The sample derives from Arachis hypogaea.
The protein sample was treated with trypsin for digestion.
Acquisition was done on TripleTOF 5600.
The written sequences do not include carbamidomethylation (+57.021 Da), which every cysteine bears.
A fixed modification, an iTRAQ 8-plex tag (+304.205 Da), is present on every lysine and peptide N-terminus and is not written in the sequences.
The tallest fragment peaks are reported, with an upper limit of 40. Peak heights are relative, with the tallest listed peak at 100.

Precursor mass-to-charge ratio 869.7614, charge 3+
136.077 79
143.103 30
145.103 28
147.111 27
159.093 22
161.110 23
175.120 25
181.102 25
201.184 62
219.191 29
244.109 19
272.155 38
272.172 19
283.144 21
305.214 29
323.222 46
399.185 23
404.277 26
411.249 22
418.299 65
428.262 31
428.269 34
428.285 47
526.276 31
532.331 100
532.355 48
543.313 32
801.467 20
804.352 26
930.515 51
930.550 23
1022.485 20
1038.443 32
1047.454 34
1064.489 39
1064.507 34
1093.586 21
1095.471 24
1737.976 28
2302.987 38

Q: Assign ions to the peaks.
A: 175.120 [y1 +R], 272.172 [y2 +P], 428.269 [y3 +R], 272.155 [y4(2+) +D], 1064.489 [y8], 1038.443 [y17(2+)], 1095.471 [y18(2+) +N], 418.299 [b1 +L], 532.331 [b2 +N], 801.467 [b5 +PTA], 930.515 [b6 +E], 1093.586 [b7 +Y], 411.249 [y3-17], 526.276 [y4-17], 804.352 [y6-17], 1047.454 [y8-17], 244.109 [internal-GW], 399.185 [internal-PTAE], 136.077 [Y immonium], 159.093 [W immonium], 305.214 [tag ion]

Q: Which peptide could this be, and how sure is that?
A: LNPTAEYFTSDGWYDDRPR 0.99

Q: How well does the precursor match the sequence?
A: With a calculated m/z of 869.7521, the error comes to +10.7 ppm.